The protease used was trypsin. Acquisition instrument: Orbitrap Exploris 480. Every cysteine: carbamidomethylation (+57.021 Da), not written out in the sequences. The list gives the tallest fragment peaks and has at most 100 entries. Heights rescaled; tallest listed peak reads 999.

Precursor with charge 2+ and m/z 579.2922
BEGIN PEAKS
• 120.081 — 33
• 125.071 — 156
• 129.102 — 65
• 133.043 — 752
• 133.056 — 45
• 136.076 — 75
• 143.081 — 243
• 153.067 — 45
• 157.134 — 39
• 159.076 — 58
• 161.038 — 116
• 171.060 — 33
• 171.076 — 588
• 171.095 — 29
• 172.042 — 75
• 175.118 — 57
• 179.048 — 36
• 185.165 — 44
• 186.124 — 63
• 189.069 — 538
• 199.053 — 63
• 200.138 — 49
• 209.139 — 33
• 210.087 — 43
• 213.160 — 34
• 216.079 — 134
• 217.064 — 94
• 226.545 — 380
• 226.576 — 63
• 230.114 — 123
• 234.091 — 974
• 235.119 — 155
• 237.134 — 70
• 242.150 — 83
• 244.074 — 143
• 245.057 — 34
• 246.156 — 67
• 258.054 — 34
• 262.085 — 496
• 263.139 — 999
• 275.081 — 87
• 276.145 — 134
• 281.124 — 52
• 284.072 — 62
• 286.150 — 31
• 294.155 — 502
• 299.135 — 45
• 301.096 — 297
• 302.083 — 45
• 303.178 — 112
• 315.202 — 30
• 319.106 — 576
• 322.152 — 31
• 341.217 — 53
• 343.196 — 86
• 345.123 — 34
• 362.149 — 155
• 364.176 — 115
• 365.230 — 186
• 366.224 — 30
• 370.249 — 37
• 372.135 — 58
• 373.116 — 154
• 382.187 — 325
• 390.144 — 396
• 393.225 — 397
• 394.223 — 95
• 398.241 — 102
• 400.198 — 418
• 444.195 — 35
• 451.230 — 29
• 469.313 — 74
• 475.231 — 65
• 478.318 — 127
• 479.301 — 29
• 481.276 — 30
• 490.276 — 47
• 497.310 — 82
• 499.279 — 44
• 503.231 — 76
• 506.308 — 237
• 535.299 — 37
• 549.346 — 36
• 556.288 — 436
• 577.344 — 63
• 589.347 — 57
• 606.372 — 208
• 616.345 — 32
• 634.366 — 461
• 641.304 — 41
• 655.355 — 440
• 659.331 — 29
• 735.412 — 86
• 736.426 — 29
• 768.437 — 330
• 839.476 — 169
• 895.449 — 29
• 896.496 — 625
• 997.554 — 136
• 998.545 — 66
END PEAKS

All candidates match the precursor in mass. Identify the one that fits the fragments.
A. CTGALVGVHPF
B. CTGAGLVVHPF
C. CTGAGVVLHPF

It is A, CTGALVGVHPF. Matched b and y ions stand at 14 for A, 12 for B and 11 for C.

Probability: 0.99
Labelled peaks: 120.081 (F immonium), 133.043 (a1), 159.076 (int(TG)), 185.165 (int(LV-CO)), 209.139 (int(VH-CO)), 213.160 (int(LV)), 230.114 (int(TGA)), 234.091 (a2), 235.119 (int(HP)), 237.134 (int(VH)), 242.150 (int(GAL)), 244.074 (b2-H2O), 262.085 (b2), 263.139 (y2), 294.155 (int(GVH)), 301.096 (b3-H2O), 319.106 (b3), 341.217 (int(GALV)), 343.196 (int(TGAL)), 362.149 (a4), 372.135 (b4-H2O), 382.187 (y3-H2O), 390.144 (b4), 393.225 (int(VGVH)), 400.198 (y3), 475.231 (a5), 490.276 (y10-H2O 2+), 499.279 (y10 2+), 503.231 (b5), 556.288 (y5), 641.304 (b7-H2O), 655.355 (y6), 768.437 (y7), 839.476 (y8), 895.449 (b9), 896.496 (y9), 997.554 (y10)